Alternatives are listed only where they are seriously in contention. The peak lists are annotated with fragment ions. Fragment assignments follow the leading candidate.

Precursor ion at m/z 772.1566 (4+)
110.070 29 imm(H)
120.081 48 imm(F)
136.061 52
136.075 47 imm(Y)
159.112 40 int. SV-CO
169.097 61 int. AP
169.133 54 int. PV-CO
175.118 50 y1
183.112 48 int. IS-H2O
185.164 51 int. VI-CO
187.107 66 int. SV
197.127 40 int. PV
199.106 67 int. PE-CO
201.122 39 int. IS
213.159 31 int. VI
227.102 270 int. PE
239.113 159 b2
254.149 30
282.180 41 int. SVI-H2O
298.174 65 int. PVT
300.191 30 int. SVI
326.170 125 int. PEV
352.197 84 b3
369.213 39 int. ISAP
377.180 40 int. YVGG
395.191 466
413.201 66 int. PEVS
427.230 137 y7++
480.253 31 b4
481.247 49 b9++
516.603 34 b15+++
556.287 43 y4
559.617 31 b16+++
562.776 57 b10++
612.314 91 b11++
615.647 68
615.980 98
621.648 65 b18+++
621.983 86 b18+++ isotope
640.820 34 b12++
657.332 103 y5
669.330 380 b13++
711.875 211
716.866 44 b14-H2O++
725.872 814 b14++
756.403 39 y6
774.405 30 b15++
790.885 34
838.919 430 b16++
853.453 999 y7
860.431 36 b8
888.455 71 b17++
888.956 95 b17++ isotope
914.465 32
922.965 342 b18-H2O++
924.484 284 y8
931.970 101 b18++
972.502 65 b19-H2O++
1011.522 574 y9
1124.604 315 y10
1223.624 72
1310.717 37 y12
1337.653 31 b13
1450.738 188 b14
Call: THLQGSVHTYVGGLPEVSVISAPVTAFYR
Est. probability: 99%
Runners-up: none in contention
Modifications: none
Formula: C141H217N37O41
Calculated mass: 3084.6033 Da
Precursor error: -1.9 ppm
Measured neutral mass: 3084.597 Da

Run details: The digestion used trypsin. The instrument in this experiment was Q Exactive.